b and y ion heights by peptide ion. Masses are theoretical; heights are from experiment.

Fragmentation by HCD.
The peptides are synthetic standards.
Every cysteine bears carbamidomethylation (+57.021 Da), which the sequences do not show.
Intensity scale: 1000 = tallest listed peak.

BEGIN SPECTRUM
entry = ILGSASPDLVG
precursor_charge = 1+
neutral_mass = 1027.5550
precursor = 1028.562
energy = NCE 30
m/z	интенсивность	отнесение
500.27	1000	y5
741.38	270	b8
587.30	220	y6
854.46	220	b9
529.30	170	b6
953.53	160	b10
227.18	100	b2
442.27	90	b5
371.23	80	b4
284.20	70	b3
288.19	70	y3
802.39	40	y9
626.35	30	b7
175.11	20	y2
403.22	20	y4
END SPECTRUM

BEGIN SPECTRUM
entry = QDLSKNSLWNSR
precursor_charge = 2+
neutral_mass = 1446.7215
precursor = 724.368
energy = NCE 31
m/z	интенсивность	отнесение
876.43	1000	y7
1091.56	530	y9
762.39	490	y6
1004.53	370	y8
244.09	350	b2
562.27	340	y4
602.83	270	y10 2+
675.36	230	y5
357.18	180	b3
376.19	180	y3
1204.64	180	y10
502.77	140	y8 2+
546.28	140	y9 2+
660.34	140	y11 2+
175.12	100	y1
262.15	90	y2
444.21	50	b4
1319.67	30	y11
END SPECTRUM

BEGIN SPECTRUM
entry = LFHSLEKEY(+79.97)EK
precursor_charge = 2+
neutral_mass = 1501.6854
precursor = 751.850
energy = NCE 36
m/z	интенсивность	отнесение
621.77	1000	y9 2+
1105.48	930	y8
398.22	670	b3
519.19	630	y3
147.11	510	y1
1018.45	440	y7
776.32	380	y5
648.23	320	y4
1242.54	290	y9
485.25	200	b4
695.31	200	y10 2+
905.37	200	y6
553.24	110	y8 2+
727.38	100	b6
276.16	70	y2
END SPECTRUM